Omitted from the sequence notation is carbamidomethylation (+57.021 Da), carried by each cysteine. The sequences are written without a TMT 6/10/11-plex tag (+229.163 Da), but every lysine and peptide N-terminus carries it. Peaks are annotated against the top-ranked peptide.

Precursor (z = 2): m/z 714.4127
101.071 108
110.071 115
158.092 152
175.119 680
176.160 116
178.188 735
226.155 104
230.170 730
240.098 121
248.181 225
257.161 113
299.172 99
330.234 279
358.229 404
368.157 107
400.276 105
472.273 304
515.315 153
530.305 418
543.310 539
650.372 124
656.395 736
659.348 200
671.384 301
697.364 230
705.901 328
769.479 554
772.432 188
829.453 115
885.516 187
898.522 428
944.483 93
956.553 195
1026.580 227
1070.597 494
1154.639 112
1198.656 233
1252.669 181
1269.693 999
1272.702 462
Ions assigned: [(175.119, "y1+ +R"), (530.305, "y4+ +QQV"), (659.348, "y5+ +E"), (772.432, "y6+ +L"), (885.516, "y7+ +L"), (956.553, "y8+ +A"), (1070.597, "y9+ +N"), (358.229, "b1+ +Q"), (472.273, "b2+ +N"), (543.310, "b3+ +A"), (656.395, "b4+ +L"), (769.479, "b5+ +L"), (898.522, "b6+ +E"), (1026.580, "b7+ +Q"), (1154.639, "b8+ +Q"), (158.092, "y1-NH3+"), (257.161, "y2-NH3+"), (330.234, "a1+"), (515.315, "a3+"), (705.901, "parent-NH3++"), (299.172, "int NAL"), (101.071, "imm Q"), (230.170, "cleaved tag")]
Candidate: QNALLEQQVR
Confidence in the match: near certain, 99%
Modified residues: only the fixed ones | Molecular formula: C58[13C]4H107N18[15N]O19 | Precursor error: +0.9 ppm | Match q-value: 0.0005 | Order not fixed by the main ion series: none

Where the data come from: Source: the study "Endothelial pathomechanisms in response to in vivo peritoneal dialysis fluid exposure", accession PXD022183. Sample source (organism): Homo sapiens. Digestion protease: trypsin. Mass spectrometer Q Exactive, fragmentation HCD.